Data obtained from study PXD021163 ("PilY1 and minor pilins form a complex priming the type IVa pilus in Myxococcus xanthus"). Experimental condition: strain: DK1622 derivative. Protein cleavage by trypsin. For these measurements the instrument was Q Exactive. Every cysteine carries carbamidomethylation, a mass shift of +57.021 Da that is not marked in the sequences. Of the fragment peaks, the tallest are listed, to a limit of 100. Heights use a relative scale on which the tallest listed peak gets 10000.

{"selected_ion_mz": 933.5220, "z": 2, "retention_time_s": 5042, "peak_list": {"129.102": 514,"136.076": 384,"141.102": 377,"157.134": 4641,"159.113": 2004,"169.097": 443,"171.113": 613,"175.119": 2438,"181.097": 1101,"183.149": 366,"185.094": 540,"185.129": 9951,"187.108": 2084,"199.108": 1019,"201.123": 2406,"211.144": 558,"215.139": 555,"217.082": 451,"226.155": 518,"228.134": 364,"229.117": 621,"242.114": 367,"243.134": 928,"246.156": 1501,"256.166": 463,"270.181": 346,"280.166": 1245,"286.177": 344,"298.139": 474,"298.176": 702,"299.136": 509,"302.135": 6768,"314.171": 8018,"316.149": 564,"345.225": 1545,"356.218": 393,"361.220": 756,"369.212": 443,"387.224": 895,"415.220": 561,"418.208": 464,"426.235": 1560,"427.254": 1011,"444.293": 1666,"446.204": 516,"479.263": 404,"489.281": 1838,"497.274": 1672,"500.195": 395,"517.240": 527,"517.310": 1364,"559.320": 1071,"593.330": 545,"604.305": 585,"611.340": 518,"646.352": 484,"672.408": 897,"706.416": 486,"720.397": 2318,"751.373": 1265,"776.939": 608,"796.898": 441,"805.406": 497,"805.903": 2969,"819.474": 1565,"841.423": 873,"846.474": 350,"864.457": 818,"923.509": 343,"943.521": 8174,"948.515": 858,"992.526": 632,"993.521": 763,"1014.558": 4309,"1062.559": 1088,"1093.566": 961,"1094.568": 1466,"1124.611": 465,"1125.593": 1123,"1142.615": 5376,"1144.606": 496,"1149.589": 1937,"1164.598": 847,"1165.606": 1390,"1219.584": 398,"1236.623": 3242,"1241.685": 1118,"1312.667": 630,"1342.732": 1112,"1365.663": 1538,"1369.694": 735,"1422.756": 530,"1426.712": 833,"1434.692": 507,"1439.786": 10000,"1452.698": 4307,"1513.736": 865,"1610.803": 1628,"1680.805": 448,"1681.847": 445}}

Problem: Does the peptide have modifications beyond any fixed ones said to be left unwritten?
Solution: No modification to report.

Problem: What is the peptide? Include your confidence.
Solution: {"ALELPTVQAPSLEGVSVR": 0.99}

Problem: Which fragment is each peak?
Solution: 175.119: y1 | 361.220: y3 | 517.310: y5 | 646.352: y6 | 846.474: y8 | 943.521: y9 | 1014.558: y10 | 1142.615: y11 | 1241.685: y12 | 1342.732: y13 | 1439.786: y14 | 720.397: y14++ | 776.939: y15++ | 185.129: b2 | 314.171: b3 | 427.254: b4 | 1124.611: y11-H2O | 1125.593: y11-NH3 | 1422.756: y14-NH3 | 706.416: b7-H2O | 157.134: a2 | 286.177: a3 | 141.102: AP-CO internal | 169.097: AP internal | 171.113: PT-CO internal | 181.097: PT-H2O internal | 183.149: LP-CO internal | 185.094: PS internal | 199.108: PT internal | 201.123: TV internal | 211.144: LP internal | 215.139: LE-CO internal | 228.134: VQ internal | 243.134: LE internal | 280.166: PTV-H2O internal | 298.176: PTV internal | 356.218: LEL internal | 369.212: APSL internal | 426.235: PTVQ internal | 497.274: PTVQA internal
Looks chimeric with: SVDISESSNEFLDVVAR (2+, m/z 933.96): 187.108: b2 | 246.156: y2 | 302.135: b3 | 345.225: y3 | 415.220: b4 | 444.293: y4 | 559.320: y5 | 672.408: y6 | 819.474: y7 | 948.515: y8 | 1062.559: y9 | 1149.589: y10 | 1236.623: y11 | 1365.663: y12 | 1452.698: y13 | 1680.805: y15